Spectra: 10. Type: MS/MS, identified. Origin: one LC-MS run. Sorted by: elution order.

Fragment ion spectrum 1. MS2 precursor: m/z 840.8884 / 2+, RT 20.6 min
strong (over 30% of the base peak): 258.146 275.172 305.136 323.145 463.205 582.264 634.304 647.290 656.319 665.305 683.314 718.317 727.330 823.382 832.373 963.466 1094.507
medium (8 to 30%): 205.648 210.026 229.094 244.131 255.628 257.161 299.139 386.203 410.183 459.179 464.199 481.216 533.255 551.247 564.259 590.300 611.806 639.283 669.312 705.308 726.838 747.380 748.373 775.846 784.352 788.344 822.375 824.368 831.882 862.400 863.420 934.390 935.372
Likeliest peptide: IDDDKMTDLTEEQK
ID confidence: 0.99
Monoisotopic mass: 1679.7560 Da
Error: +3.7 ppm
Observed mass: 1679.762 Da
Explained peaks: int. DK = 244.131, y2-H2O = 257.161, y2-NH3 = 258.146, y2 = 275.172, y3-H2O = 386.203, b7++ = 410.183, b4 = 459.179, y4 = 533.255, y10++ = 611.806, y5 = 634.304, b11++ = 639.283, y11++ = 669.312, b6 = 718.317, y12++ = 726.838, y6 = 747.380, y13++ = 784.352, precursor-H2O++ = 831.882, precursor-NH3++ = 832.373, y7 = 862.400, b8 = 934.390, y8 = 963.466, y9 = 1094.507

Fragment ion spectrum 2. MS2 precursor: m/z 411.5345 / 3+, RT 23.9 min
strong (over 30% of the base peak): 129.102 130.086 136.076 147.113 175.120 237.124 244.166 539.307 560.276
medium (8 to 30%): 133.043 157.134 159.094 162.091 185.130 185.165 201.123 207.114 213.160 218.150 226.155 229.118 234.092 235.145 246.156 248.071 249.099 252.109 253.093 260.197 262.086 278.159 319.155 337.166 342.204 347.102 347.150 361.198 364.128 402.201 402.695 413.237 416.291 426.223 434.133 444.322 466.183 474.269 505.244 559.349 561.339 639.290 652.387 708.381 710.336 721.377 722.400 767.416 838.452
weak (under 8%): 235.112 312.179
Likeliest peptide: FSC(cam)ADILNHR
ID confidence: 0.99
Monoisotopic mass: 1231.5768 Da
Error: +4.0 ppm
Observed mass: 1231.582 Da
Explained peaks: imm. C(cam) = 133.043, y1 = 175.120, a2 = 207.114, b2 = 235.112, y2 = 312.179, y3 = 426.223, b4 = 466.183, y4 = 539.307, y5 = 652.387, y6 = 767.416, y7 = 838.452

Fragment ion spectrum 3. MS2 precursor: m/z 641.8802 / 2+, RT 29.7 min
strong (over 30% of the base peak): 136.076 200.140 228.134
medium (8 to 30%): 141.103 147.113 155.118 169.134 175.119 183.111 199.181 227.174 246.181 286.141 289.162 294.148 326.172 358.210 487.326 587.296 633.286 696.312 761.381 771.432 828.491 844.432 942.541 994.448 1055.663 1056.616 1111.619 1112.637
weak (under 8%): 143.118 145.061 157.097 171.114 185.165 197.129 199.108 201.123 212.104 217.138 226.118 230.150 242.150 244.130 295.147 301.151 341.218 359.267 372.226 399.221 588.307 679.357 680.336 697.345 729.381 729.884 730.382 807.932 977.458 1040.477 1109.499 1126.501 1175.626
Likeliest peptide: NILNNNIQIVK
ID confidence: 0.99
Monoisotopic mass: 1281.7405 Da
Error: +4.2 ppm
Observed mass: 1281.746 Da
Explained peaks: y1 = 147.113, a2 = 200.140, b2 = 228.134, y2 = 246.181, b3 = 341.218, y3 = 359.267, y4 = 487.326, y7 = 828.491, y8 = 942.541
Apparently also in the isolation window: RAPFDMFENR, 2+, precursor 641.80. Ions: y1 = 175.119, y2 = 289.162, b5 = 587.296, y5 = 696.312, b8 = 994.448, y9 = 1126.501

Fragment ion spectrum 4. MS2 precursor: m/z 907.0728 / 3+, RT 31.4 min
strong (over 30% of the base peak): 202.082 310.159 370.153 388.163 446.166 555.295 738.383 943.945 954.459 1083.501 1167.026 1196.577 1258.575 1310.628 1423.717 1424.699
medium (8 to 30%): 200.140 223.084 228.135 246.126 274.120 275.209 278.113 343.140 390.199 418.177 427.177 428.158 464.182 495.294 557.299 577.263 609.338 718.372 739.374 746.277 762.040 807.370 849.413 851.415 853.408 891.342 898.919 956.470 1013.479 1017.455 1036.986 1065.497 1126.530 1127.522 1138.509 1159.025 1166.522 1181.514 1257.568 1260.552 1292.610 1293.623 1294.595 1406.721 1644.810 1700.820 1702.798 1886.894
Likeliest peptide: NSWGSDWGEGGYINLETDENGYKK
ID confidence: 0.99
Monoisotopic mass: 2718.1834 Da
Error: +4.8 ppm
Observed mass: 2718.197 Da
Explained peaks: int. IN-CO = 200.140, b2 = 202.082, int. IN = 228.135, int. SW-CO = 246.126, int. SW = 274.120, y2 = 275.209, int. GGY = 278.113, b3-H2O = 370.153, b3 = 388.163, int. SWGS = 418.177, b4-H2O = 427.177, b4-NH3 = 428.158, int. WGSD = 446.166, int. ENGY = 464.182, y4 = 495.294, y5 = 609.338, y6 = 738.383, y7 = 853.408, y17++ = 943.945, y8 = 954.459, y18++ = 1036.986, y9-H2O = 1065.497, y9 = 1083.501, y21++ = 1166.522, y21++ isotope = 1167.026, y10 = 1196.577, y11-H2O = 1292.610, y11 = 1310.628, y12 = 1423.717, y15 = 1700.820, y17 = 1886.894

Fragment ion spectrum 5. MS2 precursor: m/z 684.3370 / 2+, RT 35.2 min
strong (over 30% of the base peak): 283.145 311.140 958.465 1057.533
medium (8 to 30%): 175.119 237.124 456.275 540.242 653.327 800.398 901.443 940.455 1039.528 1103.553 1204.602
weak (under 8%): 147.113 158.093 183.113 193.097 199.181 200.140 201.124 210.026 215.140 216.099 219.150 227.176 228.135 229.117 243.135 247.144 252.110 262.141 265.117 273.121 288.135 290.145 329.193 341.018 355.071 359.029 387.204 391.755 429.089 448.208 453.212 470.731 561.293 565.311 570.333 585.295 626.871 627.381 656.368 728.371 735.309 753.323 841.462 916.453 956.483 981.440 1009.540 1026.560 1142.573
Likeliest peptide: YFVGTFLSYDR
ID confidence: 0.99
Monoisotopic mass: 1366.6558 Da
Error: +2.7 ppm
Observed mass: 1366.659 Da
Explained peaks: y1-NH3 = 158.093, y1 = 175.119, int. LS-H2O = 183.113, int. LS = 201.124, int. FV-CO = 219.150, int. FV = 247.144, y2-NH3 = 273.121, a2 = 283.145, y2 = 290.145, b2 = 311.140, y3 = 453.212, y8-H2O++ = 470.731, y4 = 540.242, y5 = 653.327, y6 = 800.398, y7 = 901.443, y8-H2O = 940.455, y8 = 958.465, y9-H2O = 1039.528, y9 = 1057.533, y10 = 1204.602

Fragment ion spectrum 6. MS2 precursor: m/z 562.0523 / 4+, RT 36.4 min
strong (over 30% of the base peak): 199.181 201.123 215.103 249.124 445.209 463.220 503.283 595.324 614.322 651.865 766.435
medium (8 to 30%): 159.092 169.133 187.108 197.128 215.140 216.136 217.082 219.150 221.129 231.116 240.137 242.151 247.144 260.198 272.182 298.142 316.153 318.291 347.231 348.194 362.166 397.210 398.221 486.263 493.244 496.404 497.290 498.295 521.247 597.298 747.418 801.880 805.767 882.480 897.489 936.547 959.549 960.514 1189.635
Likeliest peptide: KEDIQLSELTEDDIKDILK
ID confidence: 0.90
Monoisotopic mass: 2244.1737 Da
Error: +2.9 ppm
Observed mass: 2244.180 Da
Explained peaks: b2-H2O = 240.137, y2 = 260.198, y10+++ = 397.210, b4 = 486.263, y10++ = 595.324, b5-NH3 = 597.298, b5 = 614.322, y11++ = 651.865, y8 = 959.549, y10 = 1189.635

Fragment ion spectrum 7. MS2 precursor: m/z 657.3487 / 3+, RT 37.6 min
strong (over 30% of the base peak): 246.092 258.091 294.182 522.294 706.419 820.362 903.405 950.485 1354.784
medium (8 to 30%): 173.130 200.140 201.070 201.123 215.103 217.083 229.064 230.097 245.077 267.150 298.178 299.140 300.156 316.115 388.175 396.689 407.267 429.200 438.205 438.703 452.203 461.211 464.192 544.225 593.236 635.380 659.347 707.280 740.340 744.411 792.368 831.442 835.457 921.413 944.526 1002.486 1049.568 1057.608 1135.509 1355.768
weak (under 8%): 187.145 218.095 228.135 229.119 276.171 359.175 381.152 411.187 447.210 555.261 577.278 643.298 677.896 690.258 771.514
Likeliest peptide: MNIPC(cam)PSLILSPHLYSK
ID confidence: 0.90
Monoisotopic mass: 1969.0165 Da
Error: +3.9 ppm
Observed mass: 1969.024 Da
Explained peaks: a2 = 218.095, b2-NH3 = 229.064, b2 = 246.092, int. PSL = 298.178, b3 = 359.175, int. PC(cam)PSL = 555.261, y12++ = 677.896, y6 = 744.411, y7 = 831.442, y8 = 944.526, y9 = 1057.608, y12 = 1354.784
Apparently also in the isolation window: YYHENLTVDEALDIFK, 3+, precursor 657.33. Ions: y2 = 294.182, y3 = 407.267, y4 = 522.294, b4 = 593.236, y5 = 635.380, y6 = 706.419, b5 = 707.280, y7 = 835.457, b7 = 921.413, y8 = 950.485, b9 = 1135.509

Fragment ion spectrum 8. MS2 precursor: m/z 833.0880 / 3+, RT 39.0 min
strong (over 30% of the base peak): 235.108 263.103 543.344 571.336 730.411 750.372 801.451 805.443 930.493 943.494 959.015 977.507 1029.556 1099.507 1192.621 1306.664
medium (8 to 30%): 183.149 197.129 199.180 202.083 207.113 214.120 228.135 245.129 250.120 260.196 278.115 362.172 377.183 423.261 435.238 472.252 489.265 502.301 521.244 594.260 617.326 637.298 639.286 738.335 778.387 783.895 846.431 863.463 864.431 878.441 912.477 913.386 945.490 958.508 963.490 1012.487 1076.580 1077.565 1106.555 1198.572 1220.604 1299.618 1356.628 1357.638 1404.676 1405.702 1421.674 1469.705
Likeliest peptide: IPSHLSDINVSNNYPFFEYLK
ID confidence: 0.99
Monoisotopic mass: 2496.2325 Da
Error: +3.9 ppm
Observed mass: 2496.242 Da
Explained peaks: a2 = 183.149, y2 = 260.196, y3 = 423.261, b4 = 435.238, y7++ = 472.252, b9++ = 489.265, int. PFFE = 521.244, int. PSHLSD = 637.298, b7 = 750.372, y6 = 846.431, b8 = 863.463, y7 = 943.494, b9 = 977.507, b10 = 1076.580, y8 = 1106.555, y9 = 1220.604, y11 = 1421.674

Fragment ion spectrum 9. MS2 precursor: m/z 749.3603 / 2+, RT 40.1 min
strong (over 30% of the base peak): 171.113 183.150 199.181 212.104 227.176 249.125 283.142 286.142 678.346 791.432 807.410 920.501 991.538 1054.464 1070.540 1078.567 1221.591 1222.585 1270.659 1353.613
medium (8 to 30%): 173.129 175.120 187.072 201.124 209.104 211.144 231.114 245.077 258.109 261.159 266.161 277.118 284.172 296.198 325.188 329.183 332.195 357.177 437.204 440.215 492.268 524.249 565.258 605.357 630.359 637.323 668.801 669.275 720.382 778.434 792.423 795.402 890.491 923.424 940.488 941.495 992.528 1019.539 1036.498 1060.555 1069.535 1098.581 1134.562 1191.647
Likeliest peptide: EFSDEVLLQMMR
ID confidence: 0.99
Monoisotopic mass: 1496.7003 Da
Error: +3.8 ppm
Observed mass: 1496.706 Da
Explained peaks: y1 = 175.120, a2 = 249.125, b2 = 277.118, y3 = 437.204, y4 = 565.258, y5 = 678.346, y6 = 791.432, y7 = 890.491, y8 = 1019.539, y9 = 1134.562, y10 = 1221.591, y10 isotope = 1222.585
Apparently also in the isolation window: VADALTNAVAHVDDMPNALSALSDLHAHK, 4+, precursor 749.88. Ions: b2 = 171.113, y2 = 284.172, b3 = 286.142, b4 = 357.177, y4 = 492.268, y5 = 605.357, y6 = 720.382, y7 = 807.410, y8 = 920.501, y9 = 991.538, y10 = 1078.567, y11 = 1191.647

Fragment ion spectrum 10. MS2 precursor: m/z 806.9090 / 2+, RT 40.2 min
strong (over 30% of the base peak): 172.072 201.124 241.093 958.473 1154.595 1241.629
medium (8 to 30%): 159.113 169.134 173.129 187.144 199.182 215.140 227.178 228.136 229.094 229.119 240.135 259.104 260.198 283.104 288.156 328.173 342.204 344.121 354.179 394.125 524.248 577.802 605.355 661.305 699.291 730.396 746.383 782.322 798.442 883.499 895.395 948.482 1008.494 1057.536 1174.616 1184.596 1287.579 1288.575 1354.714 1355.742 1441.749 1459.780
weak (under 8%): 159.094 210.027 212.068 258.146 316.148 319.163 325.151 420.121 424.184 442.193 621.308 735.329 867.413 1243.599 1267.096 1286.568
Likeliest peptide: NGSLSPVC(cam)FYDLIK
ID confidence: 0.99
Monoisotopic mass: 1611.7967 Da
Error: +4.2 ppm
Observed mass: 1611.803 Da
Explained peaks: b2 = 172.072, int. SL-CO = 173.129, int. LI-CO = 199.182, int. SL = 201.124, int. LI = 227.178, int. DL = 229.119, int. GSL-H2O = 240.135, b3-H2O = 241.093, int. GSL = 258.146, b3 = 259.104, y2 = 260.198, int. SLS = 288.156, int. DLI = 342.204, b4-H2O = 354.179, b5-NH3 = 442.193, y9++ = 577.802, int. PVC(cam)FYD = 782.322, y6 = 798.442, y7 = 958.473, y8 = 1057.536, y9 = 1154.595, y10 = 1241.629, y11 = 1354.714, y12 = 1441.749

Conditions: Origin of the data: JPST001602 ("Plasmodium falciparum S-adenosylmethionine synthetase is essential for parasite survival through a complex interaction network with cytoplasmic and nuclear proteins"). Recorded for this sample: organism: Plasmodium falciparum; strain: NF54; extract: streptavidin pull-down of biotinylated proteins; method: nanoLC-MS/MS Orbitrap Exploris 480 DDA positive mode. Peptides were produced with trypsin as the protease. Peptide fragmentation: HCD.